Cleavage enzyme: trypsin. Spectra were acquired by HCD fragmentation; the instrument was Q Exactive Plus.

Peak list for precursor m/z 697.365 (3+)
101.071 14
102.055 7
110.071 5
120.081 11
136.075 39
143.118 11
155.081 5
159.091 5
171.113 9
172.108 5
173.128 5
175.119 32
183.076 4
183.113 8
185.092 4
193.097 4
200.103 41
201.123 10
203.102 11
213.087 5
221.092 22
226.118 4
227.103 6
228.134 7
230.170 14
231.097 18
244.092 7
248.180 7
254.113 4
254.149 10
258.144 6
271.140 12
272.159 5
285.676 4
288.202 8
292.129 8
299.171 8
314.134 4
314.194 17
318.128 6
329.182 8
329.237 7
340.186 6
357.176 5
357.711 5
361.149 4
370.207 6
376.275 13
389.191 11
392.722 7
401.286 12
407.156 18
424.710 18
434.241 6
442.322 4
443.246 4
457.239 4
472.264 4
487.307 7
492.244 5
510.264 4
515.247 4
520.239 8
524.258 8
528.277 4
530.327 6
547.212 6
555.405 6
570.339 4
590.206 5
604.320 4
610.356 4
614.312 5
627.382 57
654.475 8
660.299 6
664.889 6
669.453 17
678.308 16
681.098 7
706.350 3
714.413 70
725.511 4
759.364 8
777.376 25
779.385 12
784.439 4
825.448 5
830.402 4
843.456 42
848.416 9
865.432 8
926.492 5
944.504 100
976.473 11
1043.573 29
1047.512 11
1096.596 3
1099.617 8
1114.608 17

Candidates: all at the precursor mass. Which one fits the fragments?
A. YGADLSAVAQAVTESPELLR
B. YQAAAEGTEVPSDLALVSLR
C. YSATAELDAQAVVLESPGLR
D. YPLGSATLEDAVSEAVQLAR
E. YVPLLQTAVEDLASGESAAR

A; YGADLSAVAQAVTESPELLR. How many b and y ions does each candidate match? 21 for A, 3 for B, 2 for C, 4 for D and 4 for E.

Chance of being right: 0.99
Fragment matches:
imm(Q)	101.071
imm(E)	102.055
imm(Y)	136.075
internal AV-CO	143.118
internal AV	171.113
internal AQ-CO	172.108
internal LS-CO	173.128
y1	175.119
internal LS-H2O	183.113
internal SP	185.092
a2	193.097
internal AQ	200.103
internal LS	201.123
internal TE-CO	203.102
internal TE-H2O	213.087
b2	221.092
internal PE	227.103
internal TE	231.097
internal GAD	244.092
internal LSA-H2O	254.149
internal SAV	258.144
internal AQA	271.140
internal LSA	272.159
y2	288.202
b3	292.129
internal VAQ	299.171
internal ESP	314.134
y5^2+	314.194
internal TES	318.128
internal SAVA	329.182
internal PEL	340.186
internal GADL	357.176
y6^2+	357.711
internal AVAQ	370.207
y3	401.286
b4	407.156
a5	492.244
b5	520.239
y4	530.327
y5-NH3	610.356
y5	627.382
b7-H2O	660.299
b7	678.308
y6	714.413
b8-H2O	759.364
b8	777.376
y7-H2O	825.448
b9-H2O	830.402
y7	843.456
b9	848.416
y8-H2O	926.492
y8	944.504
b10	976.473
y9	1043.573
b11	1047.512
y10-H2O	1096.596
y10	1114.608